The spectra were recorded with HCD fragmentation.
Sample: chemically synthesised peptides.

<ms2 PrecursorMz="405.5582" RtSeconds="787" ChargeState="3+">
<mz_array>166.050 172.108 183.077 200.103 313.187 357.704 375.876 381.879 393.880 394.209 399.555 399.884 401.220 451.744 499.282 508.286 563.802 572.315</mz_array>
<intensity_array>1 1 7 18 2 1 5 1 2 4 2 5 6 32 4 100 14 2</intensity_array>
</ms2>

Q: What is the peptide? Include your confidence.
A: AQLTSTQGPRR (0.99)

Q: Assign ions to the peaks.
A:
357.70: y6++
401.22: y7++ +S
451.74: y8++ +T
508.29: y9++ +L
572.32: y10++ +Q
381.88: y10+++
200.10: b2 +AQ
313.19: b3 +L
499.28: y9-H2O++
563.80: y10-NH3++
183.08: b2-NH3
172.11: a2
399.56: prec-H2O+++
399.88: prec-NH3+++